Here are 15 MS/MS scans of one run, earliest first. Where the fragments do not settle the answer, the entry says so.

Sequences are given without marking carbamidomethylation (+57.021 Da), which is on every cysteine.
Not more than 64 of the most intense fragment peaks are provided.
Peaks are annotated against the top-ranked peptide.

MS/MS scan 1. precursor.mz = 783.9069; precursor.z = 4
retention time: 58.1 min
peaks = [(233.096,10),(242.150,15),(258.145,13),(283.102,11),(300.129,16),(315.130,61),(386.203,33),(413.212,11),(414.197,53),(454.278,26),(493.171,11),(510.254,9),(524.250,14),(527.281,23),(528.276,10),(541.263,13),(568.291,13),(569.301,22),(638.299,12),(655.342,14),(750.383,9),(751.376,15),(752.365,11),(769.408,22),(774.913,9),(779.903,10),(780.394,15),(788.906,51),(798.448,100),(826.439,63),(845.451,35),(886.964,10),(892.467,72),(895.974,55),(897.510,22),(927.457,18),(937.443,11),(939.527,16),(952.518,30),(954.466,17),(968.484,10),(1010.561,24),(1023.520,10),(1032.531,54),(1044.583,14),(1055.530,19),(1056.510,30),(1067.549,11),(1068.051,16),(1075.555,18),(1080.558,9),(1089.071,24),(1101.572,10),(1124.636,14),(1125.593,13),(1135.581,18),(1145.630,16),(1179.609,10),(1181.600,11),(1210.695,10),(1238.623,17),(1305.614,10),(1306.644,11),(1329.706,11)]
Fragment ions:
  454.278 y4
  569.301 y5
  769.408 y7
  826.439 y8
  939.527 y9
  1010.561 y10
  1210.695 y12
  788.906 y16 2+
  845.451 y17 2+
  895.974 y18 2+
  952.518 y19 2+
  1032.531 y20 2+
  1089.071 y21 2+
  1238.623 y24 2+
  315.130 b3
  414.197 b4
  527.281 b5
  655.342 b6
  954.466 b9
  1067.549 b10
  1181.600 b23 2+
  779.903 y16-H2O 2+
  780.394 y16-NH3 2+
  886.964 y18-H2O 2+
  1023.520 y20-H2O 2+
  1080.558 y21-NH3 2+
  510.254 b5-NH3
  751.376 b7-H2O
  752.365 b7-NH3
  937.443 b9-NH3
  386.203 a4
  242.150 int LQ
  258.145 int GTV
  300.129 int QNG
  413.212 int LQNG
Candidate: AENVLQNGQICLTLGGDHSIAIGTVDAHVK at M+2, 0.99
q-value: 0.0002

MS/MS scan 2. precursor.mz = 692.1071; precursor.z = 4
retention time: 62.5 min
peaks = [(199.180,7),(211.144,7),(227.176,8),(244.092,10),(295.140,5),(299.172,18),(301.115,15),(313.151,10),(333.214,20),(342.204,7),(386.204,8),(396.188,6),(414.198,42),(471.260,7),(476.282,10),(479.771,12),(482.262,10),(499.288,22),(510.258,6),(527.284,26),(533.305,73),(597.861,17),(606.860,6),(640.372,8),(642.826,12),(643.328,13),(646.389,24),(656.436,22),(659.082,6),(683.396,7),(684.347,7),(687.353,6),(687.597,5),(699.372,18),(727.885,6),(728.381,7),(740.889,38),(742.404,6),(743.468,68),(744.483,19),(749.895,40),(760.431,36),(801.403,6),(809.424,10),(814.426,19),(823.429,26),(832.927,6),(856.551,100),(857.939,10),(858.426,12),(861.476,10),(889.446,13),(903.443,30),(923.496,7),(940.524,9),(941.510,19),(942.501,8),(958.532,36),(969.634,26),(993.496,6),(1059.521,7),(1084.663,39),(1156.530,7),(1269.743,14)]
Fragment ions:
  476.282 y4
  533.305 y5
  646.389 y6
  760.431 y7
  861.476 y8
  958.532 y9
  479.771 y9 2+
  211.144 b2
  642.826 b11 2+
  699.372 b12 2+
  749.895 b13 2+
  823.429 b14 2+
  903.443 b15 2+
  1059.521 b18 2+
  940.524 y9-H2O
  941.510 y9-NH3
  471.260 y9-NH3 2+
  740.889 b13-H2O 2+
  814.426 b14-H2O 2+
  993.496 b17-H2O 2+
  687.353 prec-NH3 4+
  295.140 int PTN-H2O
  313.151 int PTN
  386.204 int TNLG
  643.328 b11 2+ M+1
Candidate: LPFSHNDRLGFLTFCPTNLGTTVR at M+2, 0.90
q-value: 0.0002

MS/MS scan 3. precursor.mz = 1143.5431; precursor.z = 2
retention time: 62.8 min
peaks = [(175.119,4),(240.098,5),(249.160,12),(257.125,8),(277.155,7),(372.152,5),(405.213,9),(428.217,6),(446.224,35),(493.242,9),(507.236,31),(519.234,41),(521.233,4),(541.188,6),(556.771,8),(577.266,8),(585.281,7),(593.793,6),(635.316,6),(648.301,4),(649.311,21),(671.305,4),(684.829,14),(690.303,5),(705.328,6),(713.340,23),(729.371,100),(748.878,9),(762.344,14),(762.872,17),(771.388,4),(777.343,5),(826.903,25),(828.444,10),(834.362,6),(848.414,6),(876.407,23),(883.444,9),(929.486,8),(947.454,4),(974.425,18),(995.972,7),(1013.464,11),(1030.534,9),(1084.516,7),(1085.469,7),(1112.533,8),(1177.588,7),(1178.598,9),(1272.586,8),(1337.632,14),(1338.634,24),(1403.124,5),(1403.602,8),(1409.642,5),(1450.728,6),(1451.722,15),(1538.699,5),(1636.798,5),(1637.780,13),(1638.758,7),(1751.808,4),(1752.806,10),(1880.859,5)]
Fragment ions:
  175.119 y1
  519.234 y4
  729.371 y6
  828.444 y7
  929.486 y8
  1030.534 y9
  1337.632 y11
  1450.728 y12
  1636.798 y14
  1751.808 y15
  876.407 y15 2+
  277.155 b2
  405.213 b3
  648.301 b5
  705.328 b6
  834.362 b7
  947.454 b8
  1538.699 b13-NH3
  249.160 a2
  372.152 int QQN[+0.9840]
  1338.634 y11 M+1
  1451.722 y12 M+1
  1752.806 y15 M+1
Candidate: YIQQN[+0.9840]GEICFTTVPLPSCR at M+2, 0.90

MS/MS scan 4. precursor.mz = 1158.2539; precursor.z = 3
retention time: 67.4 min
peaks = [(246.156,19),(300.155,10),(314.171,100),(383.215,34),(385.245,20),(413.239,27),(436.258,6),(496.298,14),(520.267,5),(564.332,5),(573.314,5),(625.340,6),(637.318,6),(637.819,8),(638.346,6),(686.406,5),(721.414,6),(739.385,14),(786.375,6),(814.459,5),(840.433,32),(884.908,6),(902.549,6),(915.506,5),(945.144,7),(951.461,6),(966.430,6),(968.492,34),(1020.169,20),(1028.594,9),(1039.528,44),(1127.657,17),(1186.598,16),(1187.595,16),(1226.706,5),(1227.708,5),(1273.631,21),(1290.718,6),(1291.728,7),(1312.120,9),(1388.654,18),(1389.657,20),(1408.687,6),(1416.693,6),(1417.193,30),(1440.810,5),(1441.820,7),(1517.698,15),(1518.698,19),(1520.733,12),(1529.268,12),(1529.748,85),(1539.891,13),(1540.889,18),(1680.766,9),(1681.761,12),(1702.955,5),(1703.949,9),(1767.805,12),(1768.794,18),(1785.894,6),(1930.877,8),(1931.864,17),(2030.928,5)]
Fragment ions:
  246.156 y2
  383.215 y3
  496.298 y4
  625.340 y5
  739.385 y6
  840.433 y7
  968.492 y8
  1039.528 y9
  520.267 y9 2+
  1186.598 y10
  1273.631 y11
  637.318 y11 2+
  1388.654 y12
  1517.698 y13
  1680.766 y14
  1767.805 y15
  1416.693 y24 2+
  1529.268 y26 2+
  314.171 b3
  413.239 b4
  638.346 b6
  1440.810 b13
  1539.891 b14
  1702.955 b15
  951.461 y8-NH3
  1520.733 y26-NH3 2+
  385.245 a4
  300.155 int AEV
  436.258 int PQPI
  573.314 int PQPIH
  637.819 y11 2+ M+1
  1187.595 y10 M+1
  1389.657 y12 M+1
  1417.193 y24 2+ M+1
  1441.820 b13 M+1
  1518.698 y13 M+1
  1540.889 b14 M+1
  1681.761 y14 M+1
  1703.949 b15 M+1
  1768.794 y15 M+1
Candidate: IAEVPQPIHLQTLVYSYEDSFAQTNEIHAR at M+3, 0.80; IAEVPQPIHLQ[+0.9840]TLVYSYEDSFAQTNEIHAR at M+2, 0.15
Either deamidation, or the instrument picked a heavier isotope.

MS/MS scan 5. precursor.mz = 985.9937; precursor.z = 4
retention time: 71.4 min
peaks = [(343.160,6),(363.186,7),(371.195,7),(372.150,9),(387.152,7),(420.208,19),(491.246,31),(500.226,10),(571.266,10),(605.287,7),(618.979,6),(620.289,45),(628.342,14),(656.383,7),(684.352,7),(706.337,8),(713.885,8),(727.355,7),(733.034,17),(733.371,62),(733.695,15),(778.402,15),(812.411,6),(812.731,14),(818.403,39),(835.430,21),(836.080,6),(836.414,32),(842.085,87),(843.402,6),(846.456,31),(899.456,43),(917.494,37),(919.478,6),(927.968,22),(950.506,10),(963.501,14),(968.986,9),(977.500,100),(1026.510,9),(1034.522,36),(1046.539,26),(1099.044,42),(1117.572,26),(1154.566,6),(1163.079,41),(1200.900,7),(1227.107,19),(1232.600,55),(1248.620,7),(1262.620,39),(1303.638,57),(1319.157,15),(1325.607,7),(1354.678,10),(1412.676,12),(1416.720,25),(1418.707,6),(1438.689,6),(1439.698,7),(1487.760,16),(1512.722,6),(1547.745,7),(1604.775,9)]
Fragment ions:
  363.186 y3
  420.208 y4
  491.246 y5
  620.289 y6
  733.371 y7
  846.456 y8
  917.494 y9
  1046.539 y10
  1117.572 y11
  1232.600 y12
  1303.638 y13
  1416.720 y14
  1487.760 y15
  713.885 b12 2+
  778.402 b13 2+
  835.430 b14 2+
  899.456 b15 2+
  927.968 b16 2+
  618.979 b16 3+
  977.500 b17 2+
  1034.522 b18 2+
  1099.044 b19 2+
  733.034 b19 3+
  1163.079 b20 2+
  1227.107 b21 2+
  818.403 b21 3+
  1262.620 b22 2+
  842.085 b22 3+
  1319.157 b23 2+
  1354.678 b24 2+
  1547.745 b28 2+
  968.986 b17-NH3 2+
  1154.566 b20-NH3 2+
  343.160 int VNE
  371.195 int ALAD
  372.150 int ENQ
  387.152 int ADAE
Candidate: RLCISLVQANRDENQGVNEQQALADAEALIEAGESK at M+1, 0.98
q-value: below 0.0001

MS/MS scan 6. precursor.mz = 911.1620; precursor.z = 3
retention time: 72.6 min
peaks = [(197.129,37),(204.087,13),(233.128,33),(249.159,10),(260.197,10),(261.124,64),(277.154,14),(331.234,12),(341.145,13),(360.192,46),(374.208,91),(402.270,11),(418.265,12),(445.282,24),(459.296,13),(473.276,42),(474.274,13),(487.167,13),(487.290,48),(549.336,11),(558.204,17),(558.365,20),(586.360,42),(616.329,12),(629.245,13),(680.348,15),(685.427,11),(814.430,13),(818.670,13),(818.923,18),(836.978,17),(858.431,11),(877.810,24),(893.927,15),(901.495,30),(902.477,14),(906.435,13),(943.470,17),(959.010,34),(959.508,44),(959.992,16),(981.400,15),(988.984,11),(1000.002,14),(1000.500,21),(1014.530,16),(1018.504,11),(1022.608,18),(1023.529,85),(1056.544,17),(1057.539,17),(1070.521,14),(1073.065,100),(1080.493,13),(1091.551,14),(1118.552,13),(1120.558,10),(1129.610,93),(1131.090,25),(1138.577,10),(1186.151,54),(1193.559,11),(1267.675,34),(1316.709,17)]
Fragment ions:
  260.197 y2
  331.234 y3
  402.270 y4
  549.336 y5
  1316.709 y11
  836.978 y15 2+
  901.495 y16 2+
  959.010 y17 2+
  1023.529 y18 2+
  1073.065 y19 2+
  1129.610 y20 2+
  1186.151 y21 2+
  1267.675 y22 2+
  877.810 y23 3+
  197.129 b2
  360.192 b3
  473.276 b4
  586.360 b5
  685.427 b6
  1014.530 y18-H2O 2+
  445.282 a4
  558.365 a5
  233.128 int PY-CO
  249.159 int YL-CO
  261.124 int PY
  277.154 int YL
  374.208 int PYL
  487.290 int PYLL
  959.508 y17 2+ M+1
Candidate: VPYLLVEDEGVTVFRPVHMFAALK at M+1, 0.99
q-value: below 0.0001

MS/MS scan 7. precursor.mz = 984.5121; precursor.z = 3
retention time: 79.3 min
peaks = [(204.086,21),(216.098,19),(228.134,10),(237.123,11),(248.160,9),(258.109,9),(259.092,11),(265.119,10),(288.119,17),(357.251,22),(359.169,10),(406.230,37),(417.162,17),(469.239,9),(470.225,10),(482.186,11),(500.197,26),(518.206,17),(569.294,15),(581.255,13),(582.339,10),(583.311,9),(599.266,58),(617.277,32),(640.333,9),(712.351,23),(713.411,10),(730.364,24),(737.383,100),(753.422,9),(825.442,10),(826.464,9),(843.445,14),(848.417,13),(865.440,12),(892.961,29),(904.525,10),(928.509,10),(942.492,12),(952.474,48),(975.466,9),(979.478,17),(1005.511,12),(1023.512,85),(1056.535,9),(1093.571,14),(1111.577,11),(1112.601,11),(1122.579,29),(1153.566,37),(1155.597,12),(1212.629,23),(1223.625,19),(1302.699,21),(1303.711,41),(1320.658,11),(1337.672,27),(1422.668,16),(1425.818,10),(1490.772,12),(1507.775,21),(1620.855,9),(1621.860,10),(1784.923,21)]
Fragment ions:
  248.160 y2
  406.230 y4
  569.294 y5
  640.333 y6
  737.383 y7
  865.440 y8
  952.474 y9
  1023.512 y10
  1122.579 y11
  1223.625 y12
  1337.672 y13
  1507.775 y15
  1620.855 y16
  288.119 b3
  417.162 b4
  518.206 b5
  617.277 b6
  730.364 b7
  843.445 b8
  848.417 y8-NH3
  500.197 b5-H2O
  599.266 b6-H2O
  712.351 b7-H2O
  825.442 b8-H2O
  216.098 int NT
  228.134 int IN
  259.092 int EE
  1621.860 y16 M+1
Candidate: SAEETVIIN[+0.9840]TASILGINTVASQPAYSATK at M+1, 0.65; SAEETVIINTASILGINTVASQPAYSATK at M+2, 0.25
Either deamidation, or the instrument picked a heavier isotope.

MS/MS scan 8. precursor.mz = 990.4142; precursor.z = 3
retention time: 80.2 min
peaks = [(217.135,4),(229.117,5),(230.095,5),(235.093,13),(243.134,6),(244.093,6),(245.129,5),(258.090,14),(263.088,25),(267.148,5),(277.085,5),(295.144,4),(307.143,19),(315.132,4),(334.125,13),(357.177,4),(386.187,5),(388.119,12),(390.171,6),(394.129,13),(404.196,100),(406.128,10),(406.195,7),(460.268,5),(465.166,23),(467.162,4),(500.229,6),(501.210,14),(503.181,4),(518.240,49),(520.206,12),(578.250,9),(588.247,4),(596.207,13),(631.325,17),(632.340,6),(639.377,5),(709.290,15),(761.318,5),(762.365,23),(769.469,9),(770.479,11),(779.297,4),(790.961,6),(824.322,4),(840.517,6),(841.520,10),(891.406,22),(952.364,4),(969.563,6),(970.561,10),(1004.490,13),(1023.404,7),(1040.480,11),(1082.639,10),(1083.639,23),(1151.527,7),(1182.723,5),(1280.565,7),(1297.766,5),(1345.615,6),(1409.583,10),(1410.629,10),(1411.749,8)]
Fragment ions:
  307.143 y2
  404.196 y3
  518.240 y4
  631.325 y5
  762.365 y6
  891.406 y7
  1004.490 y8
  1151.527 y9
  1280.565 y10
  263.088 b2
  394.129 b3
  465.166 b4
  596.207 b5
  709.290 b6
  824.322 b7
  1023.404 b9
  386.187 y3-H2O
  500.229 y4-H2O
  501.210 y4-NH3
  1345.615 y11-CH4SO
  235.093 a2
  229.117 int ID
  230.095 int PC-CO
  243.134 int LE
  244.093 int DQ
  258.090 int PC
  277.085 int EM[+15.9949]
  315.132 int DQA
  334.125 int MMA
  357.177 int IDQ
  388.119 int EEM[+15.9949]-H2O
  390.171 int EM[+15.9949]L
  406.128 int EEM[+15.9949]
Candidate: MMMAMIDQACSSTVEEM[+15.9949]LEMLNPCK at M+3, 0.98
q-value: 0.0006

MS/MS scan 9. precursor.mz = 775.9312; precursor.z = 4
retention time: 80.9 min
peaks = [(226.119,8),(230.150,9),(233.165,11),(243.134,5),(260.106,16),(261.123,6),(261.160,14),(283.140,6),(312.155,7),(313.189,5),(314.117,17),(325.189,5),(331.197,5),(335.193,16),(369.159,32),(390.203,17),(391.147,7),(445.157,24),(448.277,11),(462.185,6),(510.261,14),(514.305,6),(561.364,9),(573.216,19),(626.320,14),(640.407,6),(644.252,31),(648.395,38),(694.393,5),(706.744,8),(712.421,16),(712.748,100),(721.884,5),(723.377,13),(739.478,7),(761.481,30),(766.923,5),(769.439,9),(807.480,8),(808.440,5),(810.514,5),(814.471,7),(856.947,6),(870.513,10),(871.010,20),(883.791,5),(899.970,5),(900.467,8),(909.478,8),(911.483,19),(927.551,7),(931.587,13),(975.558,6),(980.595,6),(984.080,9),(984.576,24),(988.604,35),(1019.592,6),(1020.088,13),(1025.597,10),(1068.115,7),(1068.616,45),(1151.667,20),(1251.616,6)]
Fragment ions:
  335.193 y3
  448.277 y4
  561.364 y5
  648.395 y6
  761.481 y7
  931.587 y9
  988.604 y10
  1151.667 y11
  230.150 b2
  640.407 b6
  739.478 b7
  810.514 b8
  1025.597 b10
  909.478 b18-NH3 2+
  313.189 int KPS
Candidate: TKPSLLVASQVGNTYTSSLYGGLISLLSTK at M+2, 0.85; something unlisted, 0.15
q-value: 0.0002

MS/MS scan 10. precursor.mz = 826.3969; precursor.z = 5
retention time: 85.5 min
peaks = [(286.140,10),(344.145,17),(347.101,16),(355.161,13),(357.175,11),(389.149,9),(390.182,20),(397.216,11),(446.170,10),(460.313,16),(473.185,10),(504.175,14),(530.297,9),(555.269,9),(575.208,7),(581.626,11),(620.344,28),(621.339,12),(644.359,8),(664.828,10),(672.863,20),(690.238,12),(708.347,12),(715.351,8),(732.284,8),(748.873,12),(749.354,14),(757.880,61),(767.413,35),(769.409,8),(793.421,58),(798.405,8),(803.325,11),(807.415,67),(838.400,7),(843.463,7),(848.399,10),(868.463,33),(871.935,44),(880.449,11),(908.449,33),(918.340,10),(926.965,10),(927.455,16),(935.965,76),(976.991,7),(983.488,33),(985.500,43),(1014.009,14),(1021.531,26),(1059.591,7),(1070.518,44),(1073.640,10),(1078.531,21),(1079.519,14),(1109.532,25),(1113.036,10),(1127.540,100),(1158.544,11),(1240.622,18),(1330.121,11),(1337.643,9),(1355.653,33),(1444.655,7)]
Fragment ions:
  460.313 y4
  620.344 y5
  767.413 y6
  868.463 y7
  983.488 y8
  1070.518 y9
  1127.540 y10
  1240.622 y11
  1355.653 y12
  390.182 b3
  715.351 b6
  664.828 b11 2+
  708.347 b12 2+
  757.880 b13 2+
  807.415 b14 2+
  871.935 b15 2+
  581.626 b15 3+
  935.965 b16 2+
  985.500 b17 2+
  1014.009 b18 2+
  1078.531 b19 2+
  1158.544 b20 2+
  1330.121 b23 2+
  1109.532 y10-H2O
  555.269 y10-H2O 2+
  1337.643 y12-H2O
  848.399 y15-NH3 2+
  748.873 b13-H2O 2+
  798.405 b14-H2O 2+
  926.965 b16-H2O 2+
  927.455 b16-NH3 2+
  976.991 b17-NH3 2+
  286.140 int VGE
  344.145 int VED
  347.101 int GEC
  357.175 int IEN
  389.149 int ECV
  446.170 int VGEC
  473.185 int EDID
  504.175 int CVED
Candidate: TKCPDIENKIESVVEQVGECVEDIDLGSDTFCSLIK at M+1, 0.99
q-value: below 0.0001

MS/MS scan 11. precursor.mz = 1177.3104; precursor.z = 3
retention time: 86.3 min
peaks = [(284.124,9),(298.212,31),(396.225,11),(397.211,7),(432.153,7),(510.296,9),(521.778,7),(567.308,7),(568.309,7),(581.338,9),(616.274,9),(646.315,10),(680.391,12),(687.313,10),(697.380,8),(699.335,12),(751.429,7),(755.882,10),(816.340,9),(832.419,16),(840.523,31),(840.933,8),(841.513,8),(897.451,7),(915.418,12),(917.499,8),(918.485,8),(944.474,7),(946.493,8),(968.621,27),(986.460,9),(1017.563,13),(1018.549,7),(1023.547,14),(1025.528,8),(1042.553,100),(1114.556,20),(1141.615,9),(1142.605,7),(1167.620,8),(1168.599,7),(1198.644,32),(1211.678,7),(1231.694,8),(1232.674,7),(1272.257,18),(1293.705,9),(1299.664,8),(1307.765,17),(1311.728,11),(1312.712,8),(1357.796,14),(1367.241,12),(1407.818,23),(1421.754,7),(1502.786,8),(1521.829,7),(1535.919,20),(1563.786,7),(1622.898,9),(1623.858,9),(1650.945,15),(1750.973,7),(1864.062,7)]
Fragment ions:
  968.621 y9
  1535.919 y15
  1650.945 y16
  1357.796 y27 2+
  616.274 b6
  687.313 b7
  816.340 b8
  915.418 b9
  986.460 b10
Candidate: ALAECAAEVAPDALIGIITN[+0.9840]PVNSAVPIAAEVLKK, 0.30; ALAECAAEVAPDALIGIITNPVNSAVPIAAEVLKK at M+1, 0.25; something unlisted, 0.45
Either deamidation, or the instrument picked a heavier isotope.

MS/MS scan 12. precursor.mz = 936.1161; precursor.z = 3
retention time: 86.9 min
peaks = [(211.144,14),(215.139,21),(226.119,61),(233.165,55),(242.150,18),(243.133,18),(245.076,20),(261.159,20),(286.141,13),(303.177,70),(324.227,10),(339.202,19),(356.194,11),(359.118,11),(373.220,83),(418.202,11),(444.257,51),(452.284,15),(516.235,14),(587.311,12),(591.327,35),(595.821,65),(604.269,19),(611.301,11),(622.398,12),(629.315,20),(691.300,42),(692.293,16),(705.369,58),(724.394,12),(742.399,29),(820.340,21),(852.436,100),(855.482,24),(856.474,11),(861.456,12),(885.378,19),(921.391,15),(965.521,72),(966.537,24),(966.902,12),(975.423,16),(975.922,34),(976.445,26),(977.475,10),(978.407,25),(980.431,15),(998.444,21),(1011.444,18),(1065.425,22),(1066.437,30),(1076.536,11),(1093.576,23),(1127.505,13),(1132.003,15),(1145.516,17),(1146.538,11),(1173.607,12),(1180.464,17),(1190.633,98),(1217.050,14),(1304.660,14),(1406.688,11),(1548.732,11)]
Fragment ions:
  373.220 y3
  444.257 y4
  591.327 y5
  705.369 y6
  852.436 y7
  965.521 y8
  1093.576 y9
  1190.633 y10
  595.821 y10 2+
  1548.732 y13
  261.159 b2
  998.444 b9
  1145.516 b10
  356.194 y3-NH3
  1173.607 y10-NH3
  587.311 y10-NH3 2+
  977.475 y16-H2O 2+
  980.431 b9-H2O
  1127.505 b10-H2O
  233.165 a2
  226.119 int PQ
  242.150 int QL
  245.076 int DE
  286.141 int LN[+0.9840]G
  339.202 int PQL
  359.118 int DEN
Candidate: FLN[+0.9840]GSVDTYFIDENPQLFNFAPTR, 0.85; something unlisted, 0.15
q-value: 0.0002

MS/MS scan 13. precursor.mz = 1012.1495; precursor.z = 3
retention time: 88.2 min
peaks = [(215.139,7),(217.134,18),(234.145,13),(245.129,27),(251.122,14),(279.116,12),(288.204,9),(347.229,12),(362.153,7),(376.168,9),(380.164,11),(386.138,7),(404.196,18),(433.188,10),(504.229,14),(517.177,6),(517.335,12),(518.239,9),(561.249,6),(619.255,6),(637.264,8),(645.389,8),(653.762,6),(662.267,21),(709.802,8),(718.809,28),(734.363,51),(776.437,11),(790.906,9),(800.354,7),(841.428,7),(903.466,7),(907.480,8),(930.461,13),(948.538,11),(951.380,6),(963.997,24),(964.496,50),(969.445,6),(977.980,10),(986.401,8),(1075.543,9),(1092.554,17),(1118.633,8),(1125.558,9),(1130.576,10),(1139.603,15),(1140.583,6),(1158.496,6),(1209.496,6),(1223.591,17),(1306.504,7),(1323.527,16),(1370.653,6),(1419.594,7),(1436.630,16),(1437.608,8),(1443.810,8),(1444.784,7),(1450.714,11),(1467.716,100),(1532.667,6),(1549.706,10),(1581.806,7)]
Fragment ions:
  234.145 y2
  347.229 y3
  517.335 y5
  645.389 y6
  776.437 y7
  907.480 y8
  964.496 y9
  1092.554 y10
  1223.591 y11
  1370.653 y12
  279.116 b2
  380.164 b3
  637.264 b6
  1209.496 b12
  1323.527 b13
  1436.630 b14
  1549.706 b15
  1075.543 y10-NH3
  903.466 y16-H2O 2+
  362.153 b3-H2O
  433.188 b4-H2O
  619.255 b6-H2O
  1306.504 b13-NH3
  1419.594 b14-NH3
  1532.667 b15-NH3
  251.122 a2
Candidate: MFTAGEGSGQENNLLP[+15.9949]FMQGMMQGLLSK at M+2, 0.65; MFTAGEGSGQENNLLPFM[+15.9949]QGMMQGLLSK at M+2, 0.25
Localization is not certain.

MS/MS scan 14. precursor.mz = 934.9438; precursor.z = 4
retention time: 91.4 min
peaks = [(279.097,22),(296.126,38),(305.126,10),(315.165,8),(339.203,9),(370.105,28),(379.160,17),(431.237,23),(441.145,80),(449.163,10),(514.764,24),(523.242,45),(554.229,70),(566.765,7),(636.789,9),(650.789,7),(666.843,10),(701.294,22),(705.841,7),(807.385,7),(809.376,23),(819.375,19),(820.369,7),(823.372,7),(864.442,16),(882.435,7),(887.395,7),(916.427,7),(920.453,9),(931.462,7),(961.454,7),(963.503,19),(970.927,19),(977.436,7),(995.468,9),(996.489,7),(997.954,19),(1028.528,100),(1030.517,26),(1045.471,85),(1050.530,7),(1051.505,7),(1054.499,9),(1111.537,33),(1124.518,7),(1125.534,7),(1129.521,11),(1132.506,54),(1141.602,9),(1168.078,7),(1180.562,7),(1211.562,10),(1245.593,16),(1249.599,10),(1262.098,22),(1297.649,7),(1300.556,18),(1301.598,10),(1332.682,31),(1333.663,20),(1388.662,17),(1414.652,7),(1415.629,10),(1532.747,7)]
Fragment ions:
  431.237 y4
  819.375 y7
  1045.471 y9
  523.242 y9 2+
  1132.506 y10
  566.765 y10 2+
  1245.593 y11
  379.160 b3
  1129.521 b10
Candidate: SYQPPEQADILVSELLGSFGDNELSPECLDGAQR at M+2, 0.55; something unlisted, 0.45

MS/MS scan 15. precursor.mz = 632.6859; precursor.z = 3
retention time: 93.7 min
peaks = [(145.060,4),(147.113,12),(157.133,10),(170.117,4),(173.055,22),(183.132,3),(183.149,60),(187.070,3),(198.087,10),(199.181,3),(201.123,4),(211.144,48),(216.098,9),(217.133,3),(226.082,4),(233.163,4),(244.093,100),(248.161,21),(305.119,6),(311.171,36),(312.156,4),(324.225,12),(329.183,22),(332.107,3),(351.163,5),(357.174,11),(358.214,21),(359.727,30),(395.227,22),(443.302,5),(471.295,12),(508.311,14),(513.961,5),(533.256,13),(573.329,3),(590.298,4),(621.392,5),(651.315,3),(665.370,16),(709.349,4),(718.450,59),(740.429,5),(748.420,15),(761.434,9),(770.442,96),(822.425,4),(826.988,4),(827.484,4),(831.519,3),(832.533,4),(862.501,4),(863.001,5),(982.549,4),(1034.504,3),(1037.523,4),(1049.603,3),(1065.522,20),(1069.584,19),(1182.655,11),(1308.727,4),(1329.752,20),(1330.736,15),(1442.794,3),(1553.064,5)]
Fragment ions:
  147.113 y1
  248.161 y2
  395.227 y3
  508.311 y4
  621.392 y5
  718.450 y6
  359.727 y6 2+
  831.519 y7
  982.549 y8
  1069.584 y9
  1182.655 y10
  1329.752 y11
  665.370 y11 2+
  770.442 y13 2+
  826.988 y14 2+
  862.501 y15 2+
  173.055 b2
  244.093 b3
  357.174 b4
  1065.522 b10
  761.434 y13-H2O 2+
  226.082 b3-H2O
  145.060 a2
  216.098 a3
  329.183 a4
  1037.523 a10
  183.149 int IP-CO
  187.070 int DA
  201.123 int LS
  211.144 int IP
  324.225 int IPI
  358.214 int PIF
  471.295 int IPIF
  709.349 int PIFLSE[+21.9819]
  827.484 y14 2+ M+1
  863.001 y15 2+ M+1
Candidate: GDAIPIFLSEIPLLFTK plus a sodium ion in place of a proton (+21.982 Da), site not determined, 0.90

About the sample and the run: Derived from Psylliodes chrysocephalus. The sample: material: whole body, adult females (pool of 4). Proteins were digested with trypsin. How were the spectra acquired? On Q Exactive, using HCD.